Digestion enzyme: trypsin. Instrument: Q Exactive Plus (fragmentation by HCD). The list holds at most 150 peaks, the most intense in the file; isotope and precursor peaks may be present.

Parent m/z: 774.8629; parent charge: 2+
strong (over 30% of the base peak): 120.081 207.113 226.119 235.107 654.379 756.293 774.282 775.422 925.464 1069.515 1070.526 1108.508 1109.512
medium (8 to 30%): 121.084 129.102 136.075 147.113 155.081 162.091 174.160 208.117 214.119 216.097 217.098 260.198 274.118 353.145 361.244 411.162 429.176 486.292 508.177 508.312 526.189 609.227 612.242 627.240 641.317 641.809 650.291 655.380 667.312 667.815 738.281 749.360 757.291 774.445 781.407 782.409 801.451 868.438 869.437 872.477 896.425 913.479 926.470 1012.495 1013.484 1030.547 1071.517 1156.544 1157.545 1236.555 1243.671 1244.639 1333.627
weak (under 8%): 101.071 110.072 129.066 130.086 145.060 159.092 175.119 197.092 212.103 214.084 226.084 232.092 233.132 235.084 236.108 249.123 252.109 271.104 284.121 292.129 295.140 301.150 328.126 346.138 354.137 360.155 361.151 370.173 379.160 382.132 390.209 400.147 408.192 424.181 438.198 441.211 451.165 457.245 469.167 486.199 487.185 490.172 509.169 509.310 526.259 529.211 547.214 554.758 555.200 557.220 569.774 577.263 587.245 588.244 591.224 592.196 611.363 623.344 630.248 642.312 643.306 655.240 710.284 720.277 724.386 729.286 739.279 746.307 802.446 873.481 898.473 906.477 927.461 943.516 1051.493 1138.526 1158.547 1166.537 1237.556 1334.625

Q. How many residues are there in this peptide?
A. It contains 15 residues.

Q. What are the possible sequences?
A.
#1 TNPGAPDFVMEGTGR (confidence 0.99)

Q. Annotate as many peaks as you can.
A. 120.081 [immonium F] | 121.084 [immonium F isotope] | 175.119 [y1] | 216.097 [b2] | 226.119 [int PGA] | 284.121 [int APD] | 295.140 [b3-H2O] | 353.145 [b4-NH3] | 360.155 [int PDF] | 370.173 [b4] | 390.209 [y4] | 424.181 [b5-NH3] | 438.198 [int PGAPD] | 441.211 [b5] | 554.758 [y10++] | 650.291 [y6] | 667.312 [y13++] | 667.815 [y13++ isotope] | 749.360 [y7] | 896.425 [y8] | 1108.508 [y10] | 1109.512 [y10 isotope] | 1236.555 [y12] | 1237.556 [y12 isotope] | 1333.627 [y13] | 1334.625 [y13 isotope]

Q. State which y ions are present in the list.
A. y1, y4, y6, y7, y8, y10, y12 and y13.

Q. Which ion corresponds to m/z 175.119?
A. m/z 175.119 = y1; the last residue (R), charge 1+.

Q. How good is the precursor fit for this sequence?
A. Using the theoretical m/z of 774.8592, one obtains an error of +4.8 ppm.

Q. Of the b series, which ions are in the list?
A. b2, b4 and b5.